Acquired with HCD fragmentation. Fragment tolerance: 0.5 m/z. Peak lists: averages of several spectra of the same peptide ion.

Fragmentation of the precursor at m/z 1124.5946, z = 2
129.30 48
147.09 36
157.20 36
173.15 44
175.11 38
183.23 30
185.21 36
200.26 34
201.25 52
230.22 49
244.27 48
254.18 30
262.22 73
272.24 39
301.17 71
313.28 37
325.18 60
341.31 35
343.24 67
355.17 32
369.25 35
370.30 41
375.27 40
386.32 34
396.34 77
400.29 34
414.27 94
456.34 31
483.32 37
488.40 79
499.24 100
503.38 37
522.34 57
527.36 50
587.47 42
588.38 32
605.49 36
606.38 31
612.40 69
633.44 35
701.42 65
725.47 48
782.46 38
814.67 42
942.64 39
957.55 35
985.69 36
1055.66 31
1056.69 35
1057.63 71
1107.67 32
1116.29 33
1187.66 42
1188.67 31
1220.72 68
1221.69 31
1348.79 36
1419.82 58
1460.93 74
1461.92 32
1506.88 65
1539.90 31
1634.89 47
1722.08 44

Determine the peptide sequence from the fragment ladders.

From precursor m/z 1124.5946 and charge 2+, the neutral mass comes to 2247.175 Da.

The y series goes from the C-terminus, and its starting value is water plus a proton (19.018):
y1 147.09: +128.07 = K/Q
y2 262.22: +115.13 = D
y3 375.27: +113.05 = L/I
y4 488.40: +113.13 = L/I
y5 587.47: +99.07 = V
y6 701.42: +113.95 = N
y7 814.67: +113.25 = L/I
y8 942.64: +127.97 = K/Q
y9 1057.63: +114.99 = D
y10 1220.72: +163.09 = Y
y11 1348.79: +128.07 = K/Q
y12 1419.82: +71.03 = A
y13 1506.88: +87.06 = S
y14 1634.89: +128.01 = K/Q
y15 1722.08: +87.19 = S
From the last y ion up to MH+: 526.10 = a gap of unknown composition

b ladder from the N-terminus, baseline proton = 1.007:
b2 185.21: +184.20 = a gap that fits A + L/I, or P + S (order open)
b3 272.24: +87.03 = S
b4 343.24: +71.00 = A
b5 414.27: +71.03 = A
b6 527.36: +113.09 = L/I

What the steps support is [184.20]SAALS(K/Q)SA(K/Q)YD(K/Q)LNVLLD(K/Q); they leave the rest open. Any L could be I.

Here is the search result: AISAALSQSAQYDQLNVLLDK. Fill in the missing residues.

- AI: calculated 184.121, observed 184.20
Total: 2247.175 Da calculated, 2247.175 Da from the precursor.

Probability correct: 99%
Assignments:
- y1, 147.09
- a2, 157.20
- b2, 185.21
- a3, 244.27
- b3-H2O, 254.18
- y2, 262.22
- b3, 272.24
- b4, 343.24
- y3, 375.27
- a5, 386.32
- b5, 414.27
- y4, 488.40
- b6, 527.36
- y5, 587.47
- y6, 701.42
- b8-NH3, 725.47
- y7, 814.67
- y8, 942.64
- y9, 1057.63
- y10, 1220.72
- y10 isotope, 1221.69
- y11, 1348.79
- y12, 1419.82
- y13, 1506.88
- y14, 1634.89
- y15, 1722.08